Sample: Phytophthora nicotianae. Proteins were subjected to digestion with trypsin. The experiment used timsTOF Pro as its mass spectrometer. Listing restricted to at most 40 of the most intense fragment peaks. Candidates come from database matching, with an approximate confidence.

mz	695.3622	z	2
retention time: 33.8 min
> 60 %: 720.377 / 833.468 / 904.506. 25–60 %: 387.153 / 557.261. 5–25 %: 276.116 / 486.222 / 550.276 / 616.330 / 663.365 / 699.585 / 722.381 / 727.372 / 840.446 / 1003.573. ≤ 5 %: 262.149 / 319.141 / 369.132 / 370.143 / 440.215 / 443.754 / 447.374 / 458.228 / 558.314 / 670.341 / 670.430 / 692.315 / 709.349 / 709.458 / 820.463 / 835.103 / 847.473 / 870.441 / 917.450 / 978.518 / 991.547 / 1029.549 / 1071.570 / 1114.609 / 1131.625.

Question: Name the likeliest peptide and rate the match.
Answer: {"[Acetyl]-SEQVAIGINGFGR": 0.99}

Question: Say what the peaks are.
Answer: 319.14 [int. NGF]; 387.15 [b3]; 458.23 [a4]; 486.22 [b4]; 550.28 [y5]; 557.26 [b5]; 663.37 [y6]; 670.34 [b6]; 709.35 [b7-H2O]; 720.38 [y7]; 727.37 [b7]; 833.47 [y8]; 840.45 [b8]; 904.51 [y9]; 1003.57 [y10]; 1114.61 [y11-NH3]; 1131.63 [y11]

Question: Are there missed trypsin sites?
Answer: None were missed.

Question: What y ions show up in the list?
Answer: y5, y6, y7, y8, y9, y10 and y11.

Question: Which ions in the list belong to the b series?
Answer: b3, b4, b5, b6, b7 and b8.